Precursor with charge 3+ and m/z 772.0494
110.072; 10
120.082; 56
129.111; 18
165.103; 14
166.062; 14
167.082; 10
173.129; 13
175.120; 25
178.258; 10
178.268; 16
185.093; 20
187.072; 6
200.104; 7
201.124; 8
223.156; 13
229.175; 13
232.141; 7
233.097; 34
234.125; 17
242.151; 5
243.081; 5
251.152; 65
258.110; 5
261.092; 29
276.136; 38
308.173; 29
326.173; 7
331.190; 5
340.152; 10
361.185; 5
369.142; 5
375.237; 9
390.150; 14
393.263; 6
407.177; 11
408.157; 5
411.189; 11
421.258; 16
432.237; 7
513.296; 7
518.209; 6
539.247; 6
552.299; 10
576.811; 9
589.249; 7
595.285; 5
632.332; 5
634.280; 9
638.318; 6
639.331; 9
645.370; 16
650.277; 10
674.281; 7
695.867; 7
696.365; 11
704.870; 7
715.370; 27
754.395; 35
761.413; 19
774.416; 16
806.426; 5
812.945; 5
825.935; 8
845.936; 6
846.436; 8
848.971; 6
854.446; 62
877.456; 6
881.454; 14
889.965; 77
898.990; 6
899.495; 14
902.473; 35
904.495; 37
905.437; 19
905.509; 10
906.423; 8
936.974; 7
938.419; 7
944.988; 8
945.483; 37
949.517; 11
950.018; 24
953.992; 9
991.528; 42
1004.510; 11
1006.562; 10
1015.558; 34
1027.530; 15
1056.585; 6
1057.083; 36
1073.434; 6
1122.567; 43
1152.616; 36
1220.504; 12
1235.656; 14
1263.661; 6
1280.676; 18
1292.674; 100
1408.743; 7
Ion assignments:
110.072,Imm-H
120.082,Imm-F
173.129,internal-VT-28
175.120,y1
187.072,internal-GE
200.104,internal-QA
201.124,internal-VT
223.156,internal-HL-28
233.097,a2
242.151,internal-LQ
243.081,b2-18
251.152,internal-HL
258.110,internal-QE
261.092,b2
276.136,internal-FQ
375.237,y3
390.150,b3-18
407.177,internal-MFQ
408.157,b3
518.209,b4-18
576.811,y10^2
589.249,b5-18
632.332,y11-17^2
645.370,y6
695.867,y12-18^2
696.365,y12-17^2
704.870,y12^2
761.413,y13^2
774.416,y7
825.935,y14^2
845.936,y15-17^2
846.436,y15-17^2 isotope
854.446,y15^2
881.454,y16-17^2
889.965,y16^2
902.473,y8
944.988,y17-18^2
945.483,y17-17^2
953.992,y17^2
1015.558,y9
1027.530,y18^2
1152.616,y10
1263.661,y11-17
1280.676,y11
1408.743,y12
Best hit: EMFQAGELQQHLQENGVTVR
Probability: 99%
Modifications: none | Calculated mass: 2313.1172 Da | Mass error: +4.0 ppm | Matched intensity: 51% | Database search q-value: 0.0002 | Protein: Glutaredoxin (grlA, Q2K7V2) | Measured neutral mass: 2313.126 Da

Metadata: Source species: Rhizobium etli CFN 42. The sample: strain: CFN42; material: bacteroids from root nodules; setting: symbiosis with Phaseolus vulgaris; time: 18 days post-inoculation. enzyme=trypsin. Acquired on LTQ with HCD.